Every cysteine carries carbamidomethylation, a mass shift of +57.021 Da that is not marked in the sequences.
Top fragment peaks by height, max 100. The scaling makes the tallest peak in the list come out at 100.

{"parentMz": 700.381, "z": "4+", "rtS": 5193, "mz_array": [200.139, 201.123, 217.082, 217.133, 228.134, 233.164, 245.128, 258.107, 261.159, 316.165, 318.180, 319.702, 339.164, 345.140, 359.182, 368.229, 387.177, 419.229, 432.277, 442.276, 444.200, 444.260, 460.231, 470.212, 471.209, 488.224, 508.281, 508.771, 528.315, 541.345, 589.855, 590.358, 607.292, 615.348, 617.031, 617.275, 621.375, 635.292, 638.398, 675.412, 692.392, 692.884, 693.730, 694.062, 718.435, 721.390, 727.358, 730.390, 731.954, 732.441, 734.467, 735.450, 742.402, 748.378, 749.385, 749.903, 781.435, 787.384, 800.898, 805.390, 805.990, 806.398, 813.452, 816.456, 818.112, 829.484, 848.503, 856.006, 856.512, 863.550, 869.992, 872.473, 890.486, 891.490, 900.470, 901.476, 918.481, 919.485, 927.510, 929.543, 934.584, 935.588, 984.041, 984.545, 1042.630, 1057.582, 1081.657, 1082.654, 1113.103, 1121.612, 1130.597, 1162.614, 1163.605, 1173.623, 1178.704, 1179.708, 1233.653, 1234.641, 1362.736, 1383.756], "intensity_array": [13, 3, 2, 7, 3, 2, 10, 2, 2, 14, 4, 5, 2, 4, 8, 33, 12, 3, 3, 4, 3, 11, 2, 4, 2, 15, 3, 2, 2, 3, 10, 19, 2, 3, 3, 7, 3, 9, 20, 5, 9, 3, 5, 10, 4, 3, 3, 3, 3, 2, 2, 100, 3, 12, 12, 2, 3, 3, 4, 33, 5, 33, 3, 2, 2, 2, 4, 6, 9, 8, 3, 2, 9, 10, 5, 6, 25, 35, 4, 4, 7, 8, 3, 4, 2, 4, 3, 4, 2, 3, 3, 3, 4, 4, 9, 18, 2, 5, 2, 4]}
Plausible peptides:
#1 ISEQVQFLDIKNPLGMHNLLAYVR: 0.90
Formula: C127H204N34O35S
Calculated monoisotopic mass: 2797.4949 Da
Matched intensity: 8%
Bonds covered: 13 of 23
Identified fragments: [(508.281, "y(4)+"), (621.375, "y(5)+"), (734.467, "y(6)+"), (848.503, "y(7)+"), (1383.756, "y(12)+"), (692.392, "y(12)++"), (869.992, "y(15)++"), (927.510, "y(16)++"), (984.041, "y(17)++"), (1057.582, "y(18)++"), (1121.612, "y(19)++"), (201.123, "b(2)+"), (1173.623, "b(10)+"), (813.452, "b(14)++"), (1113.103, "y(19)-NH3++"), (1162.614, "y(20)-NH3++"), (984.545, "y(17)++ iso1")]

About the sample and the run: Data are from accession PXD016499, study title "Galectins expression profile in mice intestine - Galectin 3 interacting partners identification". The specimen is from Mus musculus. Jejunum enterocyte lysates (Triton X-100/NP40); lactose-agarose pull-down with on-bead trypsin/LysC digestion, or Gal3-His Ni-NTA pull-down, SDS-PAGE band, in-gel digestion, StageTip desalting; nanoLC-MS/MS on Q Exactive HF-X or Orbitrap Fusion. Digestion enzyme: trypsin. The fragmentation method was HCD.